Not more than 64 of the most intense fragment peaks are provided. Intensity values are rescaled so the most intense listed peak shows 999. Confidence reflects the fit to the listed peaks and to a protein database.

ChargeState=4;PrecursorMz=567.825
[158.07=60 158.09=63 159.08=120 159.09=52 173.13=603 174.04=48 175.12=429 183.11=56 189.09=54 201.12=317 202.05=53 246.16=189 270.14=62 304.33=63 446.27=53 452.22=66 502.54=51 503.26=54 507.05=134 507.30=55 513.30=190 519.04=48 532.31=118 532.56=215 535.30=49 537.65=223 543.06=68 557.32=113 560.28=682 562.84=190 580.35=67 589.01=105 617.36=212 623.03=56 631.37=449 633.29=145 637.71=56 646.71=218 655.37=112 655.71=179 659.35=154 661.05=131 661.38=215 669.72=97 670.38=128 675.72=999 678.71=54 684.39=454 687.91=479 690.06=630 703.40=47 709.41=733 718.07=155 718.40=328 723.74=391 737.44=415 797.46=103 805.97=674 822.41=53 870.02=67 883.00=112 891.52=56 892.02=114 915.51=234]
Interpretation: no reliable match

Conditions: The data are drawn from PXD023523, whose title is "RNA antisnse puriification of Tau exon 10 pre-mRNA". Sample from Homo sapiens. The sample: strain: SH-SY5Y; material: cells; genotype: stably expressing Tau minigene; treatment: GAPDH mRNA probe pull-down (control); extract: RNA antisense purification after UV crosslinking. Enzyme: trypsin. Fragmentation: HCD; instrument: Q Exactive HF.